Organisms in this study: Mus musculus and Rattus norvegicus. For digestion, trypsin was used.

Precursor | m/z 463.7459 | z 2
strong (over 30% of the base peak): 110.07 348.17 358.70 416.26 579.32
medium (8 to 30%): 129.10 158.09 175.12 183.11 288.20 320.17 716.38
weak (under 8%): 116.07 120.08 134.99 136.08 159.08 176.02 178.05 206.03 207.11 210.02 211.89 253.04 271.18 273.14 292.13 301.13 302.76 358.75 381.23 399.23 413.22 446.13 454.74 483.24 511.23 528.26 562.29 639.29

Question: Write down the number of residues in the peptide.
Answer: The peptide is 7 residues long.

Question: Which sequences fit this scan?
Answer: (pyro)-QVHYQLR, almost certain

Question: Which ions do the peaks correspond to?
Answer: imm H at 110.07 | y4 at 579.32 | y5++ at 358.70 | b3 at 348.17 | y3 at 416.26 | y1 at 175.12 | a3 at 320.17 | a2 at 183.11 | y2 at 288.20 | y5 at 716.38 | y1-NH3 at 158.09 | b5 at 639.29 | int(HY-CO) at 273.14 | y4-NH3 at 562.29 | a4 at 483.24 | int(YQ) at 292.13 | b4 at 511.23 | imm Y at 136.08 | y2-NH3 at 271.18 | int(VHYQ) at 528.26 | y3-NH3 at 399.23 | int(HY) at 301.13 | precursor-H2O++ at 454.74

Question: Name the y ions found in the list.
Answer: y1, y2, y3, y4 and y5.